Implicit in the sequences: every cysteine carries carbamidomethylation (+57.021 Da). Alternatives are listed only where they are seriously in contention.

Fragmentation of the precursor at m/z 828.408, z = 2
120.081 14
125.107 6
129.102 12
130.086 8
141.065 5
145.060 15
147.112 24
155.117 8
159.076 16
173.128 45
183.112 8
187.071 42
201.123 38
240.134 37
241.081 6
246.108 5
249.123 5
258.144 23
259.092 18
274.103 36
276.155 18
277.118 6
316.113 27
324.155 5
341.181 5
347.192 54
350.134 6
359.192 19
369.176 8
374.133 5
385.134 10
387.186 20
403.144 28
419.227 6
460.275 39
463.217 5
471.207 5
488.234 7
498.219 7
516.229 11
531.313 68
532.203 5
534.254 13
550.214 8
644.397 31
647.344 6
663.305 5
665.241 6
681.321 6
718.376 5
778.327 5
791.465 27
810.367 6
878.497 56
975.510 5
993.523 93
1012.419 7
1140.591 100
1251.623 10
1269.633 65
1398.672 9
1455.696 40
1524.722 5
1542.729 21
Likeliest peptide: LSGEEFDSFIALAEK
Match confidence: firm
Other possibilities: none close
Modifications: none; Calculated mass: 1654.8090 Da; Backbone bonds with an ion: 14 of 14; Observed mass: 1654.801 Da
Interpreted peaks: 147.11 is y1; 276.16 is y2; 347.19 is y3; 460.28 is y4; 531.31 is y5; 644.40 is y6; 791.47 is y7; 878.50 is y8; 993.52 is y9; 1140.59 is y10; 1269.63 is y11; 1398.67 is y12; 1455.70 is y13; 1542.73 is y14; 201.12 is b2; 258.14 is b3; 387.19 is b4; 516.23 is b5; 778.33 is b7; 1012.42 is b9; 129.10 is y1-H2O; 130.09 is y1-NH3; 975.51 is y9-H2O; 1251.62 is y11-H2O; 1524.72 is y14-H2O; 183.11 is b2-H2O; 240.13 is b3-H2O; 369.18 is b4-H2O; 498.22 is b5-H2O; 173.13 is a2; 359.19 is a4; 488.23 is a5; 145.06 is int. SG; 159.08 is int. GE-CO; 187.07 is int. GE; 241.08 is int. EE-H2O; 249.12 is int. EF-CO; 259.09 is int. EE; 274.10 is int. SGE; 277.12 is int. EF; 316.11 is int. GEE; 350.13 is int. FDS; 403.14 is int. SGEE; 419.23 is int. SFIA; 463.22 is int. DSFI; 120.08 is imm F

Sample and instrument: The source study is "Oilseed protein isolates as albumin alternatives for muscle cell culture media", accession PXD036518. Sample conditions: organism: Brassica napus; material: rapeseed protein isolate; extract: alkaline extraction, acid precipitation, soluble at pH 7.2, ultrafiltration 3 kDa. Digestion of the proteins employed trypsin. How were the spectra acquired? On Orbitrap Exploris 480, using HCD.